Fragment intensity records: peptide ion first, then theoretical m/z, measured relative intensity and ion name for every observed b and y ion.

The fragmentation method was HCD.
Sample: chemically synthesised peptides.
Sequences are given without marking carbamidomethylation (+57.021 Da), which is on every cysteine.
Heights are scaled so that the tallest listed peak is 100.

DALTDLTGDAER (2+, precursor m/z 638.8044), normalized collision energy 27
175.119[5] y1
187.071[38] b2
300.155[36] b3
304.162[3] y2
375.199[12] y3
381.193[1] y7 2+
401.203[19] b4
489.230[4] y9 2+
490.226[6] y4
516.230[11] b5
545.772[9] y10 2+
547.247[53] y5
629.314[8] b6
648.295[73] y6
730.362[5] b7
761.379[38] y7
787.383[1] b8
876.406[71] y8
902.410[1] b9
977.453[100] y9
1090.537[8] y10

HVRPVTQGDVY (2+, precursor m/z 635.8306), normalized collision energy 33
182.081[8] y1
237.135[7] b2
281.150[5] y2
295.182[1] b5 2+
345.706[2] b6 2+
393.236[4] b3
409.735[7] b7 2+
438.246[5] b8 2+
495.759[100] b9 2+
545.294[9] b10 2+
581.257[1] y5
589.357[5] b5
690.405[3] b6
818.463[4] b7
875.485[4] b8
878.425[1] y8
990.512[51] b9
1034.526[7] y9
1089.580[5] b10
1133.595[4] y10

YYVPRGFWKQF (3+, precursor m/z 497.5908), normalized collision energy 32
166.086[100] y1
294.145[45] y2
327.134[48] b2
422.240[10] y3
533.285[87] y8 2+
582.819[84] y9 2+
664.351[45] y10 2+
883.446[11] b7
1065.563[74] y8

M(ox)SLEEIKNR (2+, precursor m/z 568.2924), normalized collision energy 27
175.119[14] y1
235.075[63] b2
289.162[32] y2
348.159[47] b3
394.717[7] y6 2+
417.257[46] y3
451.259[38] y7 2+
477.201[19] b4
494.775[16] y8 2+
530.341[43] y4
606.244[17] b5
659.383[63] y5
719.328[6] b6
788.426[100] y6
847.423[2] b7
901.510[50] y7
961.466[4] b8
988.542[23] y8

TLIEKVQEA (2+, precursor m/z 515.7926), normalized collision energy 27
215.139[67] b2
219.098[3] y2
328.223[6] b3
347.156[4] y3
406.747[1] b7 2+
408.727[15] y7 2+
446.225[2] y4
457.266[3] b4
465.269[3] y8 2+
471.269[2] b8 2+
574.320[11] y5
585.361[1] b5
684.429[3] b6
703.362[40] y6
812.488[7] b7
816.446[100] y7
929.530[2] y8
941.530[1] b8

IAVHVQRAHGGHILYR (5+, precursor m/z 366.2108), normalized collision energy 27
175.119[9] y1
185.128[3] b2
226.137[1] y3 2+
282.679[7] y4 2+
338.182[25] y2
379.719[3] y6 2+
393.888[2] y10 3+
408.230[12] y7 2+
421.256[1] b4
421.899[2] b12 3+
436.574[15] y11 3+
451.266[57] y3
469.597[59] y12 3+
476.759[15] y8 2+
512.278[2] y9 2+
515.283[100] y13 3+
535.304[1] b10 2+
548.306[6] y14 3+
564.350[20] y4
632.344[3] b12 2+
654.358[10] y11 2+
701.409[1] y5
703.892[9] y12 2+
758.431[1] y6
815.452[3] y7

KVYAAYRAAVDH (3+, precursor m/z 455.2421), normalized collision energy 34
156.077[100] y1
228.171[4] b2
271.104[34] y2
370.172[5] y3
391.234[1] b3
416.209[2] y7 2+
426.740[1] b7 2+
441.209[4] y4
451.728[10] y8 2+
487.246[20] y9 2+
497.777[1] b9 2+
512.246[4] y5
568.778[55] y10 2+
604.825[2] b11 2+
618.312[15] y11 2+
668.347[4] y6
831.411[6] y7
902.448[13] y8
973.485[19] y9
1136.548[4] y10

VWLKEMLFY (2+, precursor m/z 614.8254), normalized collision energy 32
182.081[100] y1
286.155[67] b2
329.150[67] y2
394.212[3] b6 2+
399.239[11] b3
442.234[2] y3
450.754[1] b7 2+
527.334[3] b4
656.377[14] b5
702.317[1] y5
787.417[32] b6
830.412[18] y6
900.501[54] b7
943.496[36] y7
1047.570[13] b8
1129.575[6] y8

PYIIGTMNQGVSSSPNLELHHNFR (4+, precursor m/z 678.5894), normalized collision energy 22
175.119[1] y1
261.123[6] b2
374.207[15] b3
426.223[1] y10 3+
455.234[2] y11 3+
487.292[12] b4
513.255[4] y13 3+
544.313[1] b5
546.278[3] y14 3+
565.285[4] y15 3+
573.289[1] y4
607.971[2] y16 3+
638.831[19] y10 2+
645.361[8] b6
645.986[5] y17 3+
682.347[12] y11 2+
689.666[3] y18 3+
725.863[24] y12 2+
742.355[1] y20 3+
769.379[100] y13 2+
776.401[5] b7
780.050[3] y21 3+
817.745[2] y22 3+
818.913[13] y14 2+
847.424[38] y15 2+
890.444[3] b8
911.453[4] y16 2+
968.475[3] y17 2+
1018.503[2] b9
1075.524[10] b10
1174.593[2] b11

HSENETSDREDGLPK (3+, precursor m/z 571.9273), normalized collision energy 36
147.113[23] y1
225.098[28] b2
244.166[100] y2
354.141[3] b3
407.725[1] y7 2+
414.271[6] y4
468.184[4] b4
528.721[2] b9 2+
559.278[3] y10 2+
597.226[8] b5
650.755[11] b11 2+
658.341[1] y6
679.266[45] b12 2+
680.821[5] y12 2+
698.274[2] b6
735.808[23] b13 2+
745.342[5] y13 2+
784.335[2] b14 2+
788.858[11] y14 2+
900.333[1] b8
1016.501[2] y9
1357.525[2] b12

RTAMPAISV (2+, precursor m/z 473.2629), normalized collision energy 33
118.086[18] y1
205.118[57] y2
230.620[1] b4 2+
279.147[5] b5 2+
314.665[2] b6 2+
318.202[1] y3
329.193[2] b3
414.723[2] b8 2+
460.234[31] b4
486.292[1] y5
557.286[1] b5
628.324[100] b6
741.408[39] b7
828.440[8] b8

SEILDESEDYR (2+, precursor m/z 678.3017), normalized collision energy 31
175.119[15] y1
217.082[91] b2
330.166[40] b3
338.182[46] y2
443.250[6] b4
453.209[6] y3
582.252[5] y4
798.326[35] y6
913.353[100] y7
1026.438[85] y8
1139.521[23] y9

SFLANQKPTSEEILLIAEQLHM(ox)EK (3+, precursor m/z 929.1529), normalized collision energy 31
147.113[8] y1
235.108[67] b2
276.155[4] y2
348.192[49] b3
419.229[18] b4
423.191[29] y3
465.721[3] y7 2+
501.240[13] y8 2+
533.272[8] b5
557.782[12] y9 2+
560.250[50] y4
602.304[11] b11 2+
614.324[11] y10 2+
661.330[21] b6
666.825[100] b12 2+
670.866[6] y11 2+
673.334[29] y5
723.367[42] b13 2+
779.909[19] b14 2+
789.425[10] b7
801.392[19] y6
836.451[6] b15 2+
930.435[34] y7
987.526[7] b9
999.017[11] y17 2+
1001.472[81] y8
1063.064[10] y18 2+
1074.558[3] b10
1114.556[52] y9
1127.093[2] y19 2+
1184.115[4] y20 2+
1203.600[8] b11
1219.633[6] y21 2+
1227.640[35] y10
1332.643[52] b12
1340.724[15] y11
1445.727[20] b13
1453.808[3] y12
1558.811[9] b14
1671.895[3] b15
1997.026[2] y17